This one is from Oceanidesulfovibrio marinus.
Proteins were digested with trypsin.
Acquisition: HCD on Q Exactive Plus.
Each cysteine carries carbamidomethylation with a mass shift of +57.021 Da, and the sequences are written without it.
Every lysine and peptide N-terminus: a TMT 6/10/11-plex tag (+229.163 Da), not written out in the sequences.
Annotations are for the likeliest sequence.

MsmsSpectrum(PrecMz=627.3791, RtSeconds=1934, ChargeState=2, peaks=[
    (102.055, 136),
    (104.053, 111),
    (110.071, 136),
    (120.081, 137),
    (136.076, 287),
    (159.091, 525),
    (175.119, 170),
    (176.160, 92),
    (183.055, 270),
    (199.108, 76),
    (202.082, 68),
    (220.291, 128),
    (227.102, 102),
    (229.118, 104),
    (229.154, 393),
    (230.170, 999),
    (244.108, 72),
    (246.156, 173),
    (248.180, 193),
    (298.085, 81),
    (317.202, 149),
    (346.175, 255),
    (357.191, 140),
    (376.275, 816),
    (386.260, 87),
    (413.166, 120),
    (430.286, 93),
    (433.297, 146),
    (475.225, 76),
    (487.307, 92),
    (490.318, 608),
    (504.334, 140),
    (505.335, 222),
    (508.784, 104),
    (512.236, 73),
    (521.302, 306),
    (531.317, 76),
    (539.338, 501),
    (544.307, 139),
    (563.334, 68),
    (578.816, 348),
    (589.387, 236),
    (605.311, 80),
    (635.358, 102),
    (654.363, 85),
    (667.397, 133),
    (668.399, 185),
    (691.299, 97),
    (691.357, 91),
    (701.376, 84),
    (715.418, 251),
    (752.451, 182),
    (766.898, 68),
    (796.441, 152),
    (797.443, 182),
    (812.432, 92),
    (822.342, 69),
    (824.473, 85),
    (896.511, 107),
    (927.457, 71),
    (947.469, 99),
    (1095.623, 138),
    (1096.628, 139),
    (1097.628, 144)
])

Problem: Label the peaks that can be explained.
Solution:
intact tag 230.170
y(1) 376.275
y(2) 539.338
imm. Y 136.076
b(5) 715.418
b(1) 317.202
b(2) 430.286
b(3) 487.307
y(5) 824.473
y(3) 654.363

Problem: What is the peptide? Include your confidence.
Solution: SIGIDYK
Match confidence: near certain

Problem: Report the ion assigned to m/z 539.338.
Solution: m/z 539.338 is identified as y(2), representing the last 2 residues (YK), charge 1+.

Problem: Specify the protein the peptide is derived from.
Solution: Glucosylglycerol-phosphate synthase (DQK91_06825, A0A6P1ZLR7), residues 242 to 248.